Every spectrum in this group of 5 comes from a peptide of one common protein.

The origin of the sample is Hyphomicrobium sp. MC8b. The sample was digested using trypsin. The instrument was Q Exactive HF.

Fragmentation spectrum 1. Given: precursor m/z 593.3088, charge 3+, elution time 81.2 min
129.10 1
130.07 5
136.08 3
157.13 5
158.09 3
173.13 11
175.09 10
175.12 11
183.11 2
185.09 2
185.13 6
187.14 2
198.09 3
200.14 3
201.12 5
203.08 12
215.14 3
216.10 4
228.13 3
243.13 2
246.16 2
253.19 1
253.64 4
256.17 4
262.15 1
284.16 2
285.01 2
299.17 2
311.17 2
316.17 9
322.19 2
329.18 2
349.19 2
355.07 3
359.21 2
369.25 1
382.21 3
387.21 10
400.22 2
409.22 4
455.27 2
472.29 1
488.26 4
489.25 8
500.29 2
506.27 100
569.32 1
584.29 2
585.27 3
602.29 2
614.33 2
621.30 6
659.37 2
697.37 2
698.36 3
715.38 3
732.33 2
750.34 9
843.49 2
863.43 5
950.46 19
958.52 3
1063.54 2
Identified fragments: 175.12: y1 +R, 322.19: y2 +F, 409.22: y3 +S, 506.27: y4 +P, 253.64: y4 2+, 621.30: y5 +D, 750.34: y6 +E, 863.43: y7 +L, 950.46: y8 +S, 1063.54: y9 +L, 203.08: b2 +MA, 316.17: b3 +I, 387.21: b4 +A, 500.29: b5 +L, 614.33: b6 +N, 715.38: b7 +T, 158.09: y1-NH3, 488.26: y4-H2O, 489.25: y4-NH3, 732.33: y6-H2O, 697.37: b7-H2O, 175.09: a2, 359.21: a4, 472.29: a5, 157.13: internal-AI-CO, 173.13: internal-LS-CO, 183.11: internal-LS-H2O, 185.09: internal-PS, 185.13: internal-AI, 187.14: internal-TL-CO, 198.09: internal-NT-H2O, 200.14: internal-LN-CO, 201.12: internal-LS, 215.14: internal-TL, 216.10: internal-NT, 228.13: internal-LN, 243.13: internal-LE, 256.17: internal-AIA, 299.17: internal-ALN, 311.17: internal-LNT-H2O, 329.18: internal-LNT, 369.25: internal-AIAL, 400.22: internal-ALNT
Proposed sequence: MAIALNTLSLEDPSFR 99%

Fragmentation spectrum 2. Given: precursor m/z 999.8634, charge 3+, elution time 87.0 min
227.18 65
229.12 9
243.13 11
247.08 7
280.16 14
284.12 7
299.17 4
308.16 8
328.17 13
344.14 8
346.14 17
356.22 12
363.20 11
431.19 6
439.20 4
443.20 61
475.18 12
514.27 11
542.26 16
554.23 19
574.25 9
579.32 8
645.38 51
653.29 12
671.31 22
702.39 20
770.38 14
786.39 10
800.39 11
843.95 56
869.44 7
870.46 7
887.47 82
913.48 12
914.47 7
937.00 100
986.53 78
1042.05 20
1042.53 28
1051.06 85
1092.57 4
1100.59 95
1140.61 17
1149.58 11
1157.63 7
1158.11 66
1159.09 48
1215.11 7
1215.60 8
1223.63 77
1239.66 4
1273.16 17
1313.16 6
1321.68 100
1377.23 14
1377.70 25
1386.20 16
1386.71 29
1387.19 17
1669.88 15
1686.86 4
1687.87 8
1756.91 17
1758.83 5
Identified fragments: 645.38: y5, 1157.63: y11, 579.32: y11 2+, 702.39: y13 2+ +FV, 843.95: y16 2+ +PGE, 887.47: y17 2+ +S, 937.00: y18 2+ +V, 986.53: y19 2+ +V, 1051.06: y20 2+ +E, 1100.59: y21 2+ +V, 1158.11: y22 2+ +D, 1223.63: y23 2+ +M, 1273.16: y24 2+ +V, 1321.68: y25 2+ +P, 1386.20: y26 2+ +E, 227.18: b2 +IL, 356.22: b3 +E, 800.39: y7-NH3, 913.48: y8-NH3, 1140.61: y11-NH3, 1669.88: y16-NH3, 1756.91: y17-NH3, 1042.05: y20-H2O 2+, 1042.53: y20-NH3 2+, 1149.58: y22-NH3 2+, 1215.11: y23-NH3 2+, 1313.16: y25-NH3 2+, 1377.70: y26-NH3 2+, 229.12: internal-VE, 243.13: internal-LE, 247.08: internal-MD, 284.12: internal-PGE, 328.17: internal-PVM, 344.14: internal-DVE, 346.14: internal-VMD, 431.19: internal-PGEF, 443.20: internal-PVMD, 475.18: internal-MDVE, 542.26: internal-PVMDV, 671.31: internal-PVMDVE, 1386.71: y26 2+ M+1
Proposed sequence: ILEPVMDVEVVSPGEFVGGIIGDINSRR 99%

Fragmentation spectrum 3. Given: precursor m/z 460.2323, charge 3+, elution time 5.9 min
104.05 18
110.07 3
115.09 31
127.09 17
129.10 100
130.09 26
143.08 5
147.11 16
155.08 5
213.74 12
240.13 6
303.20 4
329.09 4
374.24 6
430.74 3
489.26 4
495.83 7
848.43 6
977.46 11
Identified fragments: 147.11: y1 +K, 303.20: y3 +GV, 374.24: y4 +A, 848.43: y8, 977.46: y9 +E, 143.08: b2 +AA, 129.10: y1-H2O, 130.09: y1-NH3, 115.09: a2, 104.05: imm. M
Proposed sequence: AAMKEGC[+57.0215]EKAGVK 99%

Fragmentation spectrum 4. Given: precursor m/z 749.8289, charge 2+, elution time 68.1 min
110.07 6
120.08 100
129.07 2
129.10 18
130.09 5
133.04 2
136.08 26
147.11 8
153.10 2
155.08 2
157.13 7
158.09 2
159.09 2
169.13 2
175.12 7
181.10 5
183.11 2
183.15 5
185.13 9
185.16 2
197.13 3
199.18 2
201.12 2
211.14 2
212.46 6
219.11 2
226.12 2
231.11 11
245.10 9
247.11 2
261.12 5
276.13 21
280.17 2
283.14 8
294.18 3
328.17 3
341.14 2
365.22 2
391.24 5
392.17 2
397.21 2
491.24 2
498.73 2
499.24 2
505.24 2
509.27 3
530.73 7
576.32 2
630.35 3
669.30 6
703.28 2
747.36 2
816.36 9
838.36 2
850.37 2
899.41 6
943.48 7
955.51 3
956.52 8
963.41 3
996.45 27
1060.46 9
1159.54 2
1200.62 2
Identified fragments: 147.11: y1 +K, 294.18: y2 +F, 365.22: y3 +A, 509.27: y5 +GS, 669.30: y6 +C[+57.0215], 816.36: y7 +F, 963.41: y8 +M[+15.9949], 1060.46: y9 +P, 530.73: y9 2+, 129.07: b2 +GA, 276.13: b3 +F, 129.10: y1-H2O, 130.09: y1-NH3, 899.41: y8-CH4SO, 996.45: y9-CH4SO, 498.73: y9-CH4SO 2+, 219.11: internal-AF, 261.12: internal-YP, 392.17: internal-PM[+15.9949]F, 120.08: imm. F, 133.04: imm. C(cam), 136.08: imm. Y
Proposed sequence: GAFYPM[+15.9949]FC[+57.0215]GSAFK 99%

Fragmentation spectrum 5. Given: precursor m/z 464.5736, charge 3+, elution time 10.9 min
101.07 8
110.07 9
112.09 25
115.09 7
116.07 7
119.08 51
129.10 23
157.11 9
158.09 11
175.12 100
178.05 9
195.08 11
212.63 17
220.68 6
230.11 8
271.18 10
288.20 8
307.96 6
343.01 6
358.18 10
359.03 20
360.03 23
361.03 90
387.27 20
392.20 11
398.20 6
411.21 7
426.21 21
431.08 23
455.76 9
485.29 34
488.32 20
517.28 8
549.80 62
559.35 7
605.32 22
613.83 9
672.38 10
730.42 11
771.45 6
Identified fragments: 175.12: y1 +R, 288.20: y2 +I, 387.27: y3 +V, 488.32: y4 +T, 559.35: y5 +A, 730.42: y7 +GN, 517.28: y9 2+ +M[+15.9949]R, 230.11: b2 +TQ, 157.11: y1-H2O, 158.09: y1-NH3, 271.18: y2-NH3, 101.07: imm. Q, 112.09: imm. R-NH3
Proposed sequence: TQEM[+15.9949]RGNATVIR 99%

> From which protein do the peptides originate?
Elongation factor G (fusA, N0B7G1, Hyphomicrobium denitrificans).

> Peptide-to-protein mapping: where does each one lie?
GAFYPMFCGSAFK (257-269), MAIALNTLSLEDPSFR (428-443), AAMKEGCEKAGVK (592-604), ILEPVMDVEVVSPGEFVGGIIGDINSRR (605-632), TQEMRGNATVIR (637-648).

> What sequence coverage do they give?
12% coverage, from 82 of 696 residues.